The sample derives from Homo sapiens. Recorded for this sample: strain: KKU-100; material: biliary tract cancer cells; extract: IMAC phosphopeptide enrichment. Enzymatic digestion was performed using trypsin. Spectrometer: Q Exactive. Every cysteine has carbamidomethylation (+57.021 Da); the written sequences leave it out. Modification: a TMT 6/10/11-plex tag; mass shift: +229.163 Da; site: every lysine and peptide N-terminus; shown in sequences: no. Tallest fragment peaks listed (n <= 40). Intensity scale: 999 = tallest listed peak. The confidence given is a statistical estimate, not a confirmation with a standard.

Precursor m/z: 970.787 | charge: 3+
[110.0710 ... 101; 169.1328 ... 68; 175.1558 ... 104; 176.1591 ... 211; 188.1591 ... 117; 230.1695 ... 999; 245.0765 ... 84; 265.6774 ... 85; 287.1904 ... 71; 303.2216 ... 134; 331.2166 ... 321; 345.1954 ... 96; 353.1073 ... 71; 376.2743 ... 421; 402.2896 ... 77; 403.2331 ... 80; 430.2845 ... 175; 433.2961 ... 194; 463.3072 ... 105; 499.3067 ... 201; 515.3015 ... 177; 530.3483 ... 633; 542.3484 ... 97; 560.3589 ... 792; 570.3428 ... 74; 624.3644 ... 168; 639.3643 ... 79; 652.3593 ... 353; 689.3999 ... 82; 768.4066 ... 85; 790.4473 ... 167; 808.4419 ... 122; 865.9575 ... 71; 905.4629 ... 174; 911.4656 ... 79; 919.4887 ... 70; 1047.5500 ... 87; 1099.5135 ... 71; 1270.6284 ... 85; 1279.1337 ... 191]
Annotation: whole tag = 230.1695 | int ED = 245.0765 | a1 = 303.2216 | b1 = 331.2166 | y1 = 376.2743 | a2 = 402.2896 | b2 = 430.2845 | y2 = 463.3072 | b3-H3PO4 = 499.3067 | y3-H2O = 542.3484 | y3 = 560.3589 | b4-H3PO4 = 570.3428 | y4 = 689.3999 | y5 = 790.4473 | y12^2+ = 808.4419 | y13^2+ = 865.9575 | y6 = 919.4887 | y7 = 1047.5500
Candidate peptides:
  TVS(+79.97)AS(+79.97)ESEDRLVAEQETEPSK [50%]
  TVS(+79.97)ASES(+79.97)EDRLVAEQETEPSK [40%]
Positional isomers that this scan does not fully resolve.
Measured neutral mass: 2909.339 Da